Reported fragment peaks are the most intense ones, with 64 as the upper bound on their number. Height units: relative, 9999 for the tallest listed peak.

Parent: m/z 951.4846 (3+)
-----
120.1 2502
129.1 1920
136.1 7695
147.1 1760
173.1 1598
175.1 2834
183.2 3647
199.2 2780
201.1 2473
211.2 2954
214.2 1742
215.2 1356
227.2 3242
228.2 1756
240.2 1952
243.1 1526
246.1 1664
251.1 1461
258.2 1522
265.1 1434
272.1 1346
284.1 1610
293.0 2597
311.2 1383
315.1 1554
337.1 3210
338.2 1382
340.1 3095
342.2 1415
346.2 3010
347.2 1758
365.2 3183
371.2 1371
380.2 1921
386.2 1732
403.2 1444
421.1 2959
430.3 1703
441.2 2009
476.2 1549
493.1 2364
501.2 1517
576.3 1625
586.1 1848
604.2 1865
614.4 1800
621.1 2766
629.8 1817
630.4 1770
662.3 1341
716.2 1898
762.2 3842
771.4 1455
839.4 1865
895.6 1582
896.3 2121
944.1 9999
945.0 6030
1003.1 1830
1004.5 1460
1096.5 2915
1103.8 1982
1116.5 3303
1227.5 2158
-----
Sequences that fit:
  LSYEQPIETYSTNVMGTVHLLETVK 0.99
Modified residues: none; Calculated monoisotopic mass: 2851.4314 Da; Intensity explained: 23%; Neutral mass: 2851.432 Da
Annotated peaks: immonium Y at 136.1; b2 at 201.1; y2 at 246.1; y4 at 476.2; b4 at 493.1; y11(2+) at 614.4; b5 at 621.1; y14(2+) at 771.4; y7 at 839.4; y16(2+) at 896.3; y10 at 1096.5; y20(2+) at 1116.5; y11 at 1227.5

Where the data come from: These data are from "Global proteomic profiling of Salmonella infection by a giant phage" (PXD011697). The sample analysed here came from Salmonella phage SPN3US. The sample: material: cells; medium: M9CA medium with glucose. Digestion: trypsin. Spectrometer: Orbitrap Fusion Lumos. Fragments were measured at unit resolution, so match them within 0.5 m/z.